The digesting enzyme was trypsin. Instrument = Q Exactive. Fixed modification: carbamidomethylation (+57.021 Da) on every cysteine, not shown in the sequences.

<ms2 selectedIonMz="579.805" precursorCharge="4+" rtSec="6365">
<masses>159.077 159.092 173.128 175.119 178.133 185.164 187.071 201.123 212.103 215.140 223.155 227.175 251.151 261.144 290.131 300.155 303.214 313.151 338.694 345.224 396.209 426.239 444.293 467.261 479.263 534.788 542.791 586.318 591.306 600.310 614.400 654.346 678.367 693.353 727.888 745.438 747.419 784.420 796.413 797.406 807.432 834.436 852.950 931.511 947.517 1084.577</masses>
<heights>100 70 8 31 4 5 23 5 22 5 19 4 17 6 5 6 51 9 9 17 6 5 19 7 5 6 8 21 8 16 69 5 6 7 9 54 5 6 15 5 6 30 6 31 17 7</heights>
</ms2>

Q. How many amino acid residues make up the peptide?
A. Peptide length = 21 residues.

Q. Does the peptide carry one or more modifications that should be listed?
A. Nope.

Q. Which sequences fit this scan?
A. DAPNTLLHIDASHWMGLVLGR
Confidence: very high, 99%

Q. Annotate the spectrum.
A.
a(2) 159.077
immonium W 159.092
y(6) 614.400
y(7) 745.438
y(1) 175.119
y(8) 931.511
b(2) 187.071
int PN 212.103
int LH-CO 223.155
y(4) 444.293
int LH 251.151
y(3) 345.224
y(14)++ 796.413
int PNT 313.151
y(13)++ 727.888
b(13)++ 693.353
y(9)++ 534.788
y(15)++ 852.950
int IDA 300.155
y(18)+++ 678.367
b(9)-H2O++ 479.263
int TL 215.140
int LL 227.175